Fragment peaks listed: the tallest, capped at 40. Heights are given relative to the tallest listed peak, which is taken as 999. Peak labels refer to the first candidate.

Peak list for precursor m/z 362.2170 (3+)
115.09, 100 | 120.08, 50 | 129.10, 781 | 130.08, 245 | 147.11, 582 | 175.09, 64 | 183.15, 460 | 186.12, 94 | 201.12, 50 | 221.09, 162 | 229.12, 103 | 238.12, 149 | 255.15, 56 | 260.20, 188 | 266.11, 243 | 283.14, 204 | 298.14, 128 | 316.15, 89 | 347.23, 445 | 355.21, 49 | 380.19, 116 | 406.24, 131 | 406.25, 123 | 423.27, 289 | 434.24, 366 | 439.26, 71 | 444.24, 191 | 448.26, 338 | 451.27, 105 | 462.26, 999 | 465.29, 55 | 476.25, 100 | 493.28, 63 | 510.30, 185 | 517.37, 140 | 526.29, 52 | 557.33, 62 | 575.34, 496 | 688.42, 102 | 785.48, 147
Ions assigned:
ion	m/z
y1	147.11
y2	260.20
y3	347.23
y4	462.26
y5	575.34
y6	688.42
y7	785.48
b5	510.30
y1-18	129.10
y1-17	130.08
y4-18	444.24
y5-18	557.33
b3-17	283.14
b4-17	380.19
b5-17	493.28
internal GK	186.12
internal SI	201.12
internal LD	229.12
internal LDS-18	298.14
internal LDS	316.15
internal PILD	439.26
internal PILDS	526.29
ID: NGKPILDSIK
Assignment confidence: secure, 99%
Modifications: none
Formula: C48H85N13O15
Theoretical neutral mass: 1083.6288 Da
Precursor mass error: +0.3 ppm
Intensity explained: 64%
Bond coverage: 7 of 9
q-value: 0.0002
Residues the ladder does not order: N1-K3

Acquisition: Digested with trypsin.